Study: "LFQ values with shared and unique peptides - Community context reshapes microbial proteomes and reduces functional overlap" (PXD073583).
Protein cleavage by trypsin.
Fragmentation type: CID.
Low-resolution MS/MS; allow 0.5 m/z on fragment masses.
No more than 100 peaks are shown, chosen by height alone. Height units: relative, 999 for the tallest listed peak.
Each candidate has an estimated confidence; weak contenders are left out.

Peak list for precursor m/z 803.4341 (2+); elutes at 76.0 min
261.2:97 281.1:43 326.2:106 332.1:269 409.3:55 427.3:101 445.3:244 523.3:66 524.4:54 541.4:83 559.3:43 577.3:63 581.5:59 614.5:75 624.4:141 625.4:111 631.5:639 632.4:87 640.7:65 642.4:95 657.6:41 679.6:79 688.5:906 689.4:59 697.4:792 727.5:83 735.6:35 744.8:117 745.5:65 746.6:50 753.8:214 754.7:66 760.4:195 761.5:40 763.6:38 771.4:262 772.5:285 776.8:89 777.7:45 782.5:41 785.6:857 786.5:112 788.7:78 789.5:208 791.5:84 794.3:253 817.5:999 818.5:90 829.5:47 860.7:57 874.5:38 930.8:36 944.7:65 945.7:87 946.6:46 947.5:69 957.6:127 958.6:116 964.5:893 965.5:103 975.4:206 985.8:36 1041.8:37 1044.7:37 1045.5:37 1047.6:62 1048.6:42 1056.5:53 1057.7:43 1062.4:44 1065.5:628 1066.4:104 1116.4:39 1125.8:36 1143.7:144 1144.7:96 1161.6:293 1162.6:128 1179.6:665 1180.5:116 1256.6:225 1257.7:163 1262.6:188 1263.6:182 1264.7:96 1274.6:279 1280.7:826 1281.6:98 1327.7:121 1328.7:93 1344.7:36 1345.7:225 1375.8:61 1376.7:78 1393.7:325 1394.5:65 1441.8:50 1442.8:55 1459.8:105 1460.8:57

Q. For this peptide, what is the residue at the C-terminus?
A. Residue: lysine (K).

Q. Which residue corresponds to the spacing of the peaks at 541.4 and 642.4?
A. Between the peaks lies a gap of 101.0, matching threonine (T), for which the residue mass is 101.0.

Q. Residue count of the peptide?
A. Residue count: 14.

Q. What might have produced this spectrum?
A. VLLTNTFGEWLANK (very strong)

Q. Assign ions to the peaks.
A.
817.5 y7+
688.5 y12-H2O++
964.5 y8+
1280.7 y11+
697.4 y12++
1179.6 y10+
631.5 y5+
1065.5 y9+
1393.7 y12+
1161.6 b10+
772.5 b7-NH3+
1274.6 b11+
332.1 y3+
771.4 b7-H2O+
794.3 precursor-H2O++
445.3 y4+
1256.6 b11-H2O+
1345.7 b12+
789.5 b7+
975.4 b9+
760.4 y6+
1262.6 y11-H2O+
624.4 b6-H2O+
1162.6 b10+ iso1
957.6 b9-H2O+
1327.7 b12-H2O+
1180.5 y10+ iso1
326.2 b3+
1459.8 b13+
1066.4 y9+ iso1
965.5 y8+ iso1
427.3 b4+
1281.6 y11+ iso1
261.2 y2+
642.4 b6+
818.5 y7+ iso1
632.4 y5+ iso1
541.4 b5+
1376.7 y12-NH3+
523.3 b5-H2O+
1394.5 y12+ iso1
1047.6 y9-H2O+
1375.8 y12-H2O+
1460.8 b13+ iso1
1442.8 b13-NH3+
1441.8 b13-H2O+
829.5 b8-NH3+

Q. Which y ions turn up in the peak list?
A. y2, y3, y4, y5, y6, y7, y8, y9, y10, y11 and y12.

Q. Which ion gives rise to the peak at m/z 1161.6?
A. Assignment for m/z 1161.6: b10+, i.e. the first 10 residues (VLLTNTFGEW), charge 1+.